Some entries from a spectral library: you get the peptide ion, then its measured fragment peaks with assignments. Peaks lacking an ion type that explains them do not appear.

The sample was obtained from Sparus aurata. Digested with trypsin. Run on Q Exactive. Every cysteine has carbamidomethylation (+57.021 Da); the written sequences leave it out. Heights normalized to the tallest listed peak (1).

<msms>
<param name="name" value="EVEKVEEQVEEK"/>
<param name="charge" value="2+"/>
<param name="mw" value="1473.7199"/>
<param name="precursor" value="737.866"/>
<MZ>102.055 129.102 130.086 147.113 201.123 211.107 229.117 258.144 276.154 387.187 405.199 567.311 728.859 729.361 761.366 890.407 971.455 989.479 1246.611</MZ>
<ab>0.240 1.000 0.190 0.484 0.475 0.165 0.208 0.488 0.331 0.261 0.205 0.240 0.359 0.508 0.268 0.547 0.173 0.685 0.165</ab>
<label>"a1+" "y1-H2O+" "y1-NH3+" "y1+" "a2+" "b2-H2O+" "b2+" "y2-H2O+" "y2+" "y3-H2O+" "y3+" "b5-H2O+" "parent-H2O++" "parent-H2O++ iso1" "y6+" "y7+" "b8+" "y8+" "y10+"</label>
</msms>
Estimated confidence: confident

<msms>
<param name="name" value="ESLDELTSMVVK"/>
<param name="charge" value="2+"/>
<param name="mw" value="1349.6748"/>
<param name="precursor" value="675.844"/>
<MZ>102.055 129.101 130.085 147.112 189.086 199.070 217.080 246.179 312.153 563.318 664.365 777.447 906.491 1021.515</MZ>
<ab>0.459 0.888 0.684 1.000 0.149 0.238 0.236 0.212 0.183 0.151 0.390 0.295 0.197 0.240</ab>
<label>"a1+" "y1-H2O+" "y1-NH3+" "y1+" "a2+" "b2-H2O+" "b2+" "y2+" "b3-H2O+" "y5+" "y6+" "y7+" "y8+" "y9+"</label>
</msms>
Estimated confidence: confident

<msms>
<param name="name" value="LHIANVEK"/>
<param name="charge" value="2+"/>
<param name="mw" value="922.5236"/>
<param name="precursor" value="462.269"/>
<MZ>72.081 84.044 84.081 86.096 102.055 110.071 129.101 130.085 147.112 223.154 251.148 258.143 276.153 299.169 364.231 405.724 560.300 673.383</MZ>
<ab>0.458 0.190 0.341 0.601 0.282 0.524 0.427 0.274 0.438 0.394 1.000 0.176 0.141 0.161 0.166 0.626 0.239 0.388</ab>
<label>"immonium V" "immonium E-H2O" "immonium K-NH3" "immonium L/I" "immonium E" "immonium H" "y1-H2O+" "y1-NH3+" "y1+" "a2+" "b2+" "y2-H2O+" "y2+" "internal IAN" "b3+" "y7++" "y5+" "y6+"</label>
</msms>
Estimated confidence: confident

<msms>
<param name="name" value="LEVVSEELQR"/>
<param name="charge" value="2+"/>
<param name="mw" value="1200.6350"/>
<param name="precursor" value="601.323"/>
<MZ>84.044 86.096 101.071 102.055 171.148 175.118 199.143 215.137 243.132 342.200 416.258 545.300 674.342 761.372 860.439 959.508 1088.545</MZ>
<ab>0.145 0.983 0.105 0.167 0.173 0.233 0.073 0.541 1.000 0.263 0.080 0.109 0.145 0.778 0.588 0.417 0.071</ab>
<label>"immonium E-H2O" "immonium L/I" "immonium Q" "immonium E" "internal VV-CO" "y1+" "internal VV" "a2+" "b2+" "b3+" "y3+" "y4+" "y5+" "y6+" "y7+" "y8+" "y9+"</label>
</msms>
Estimated confidence: confident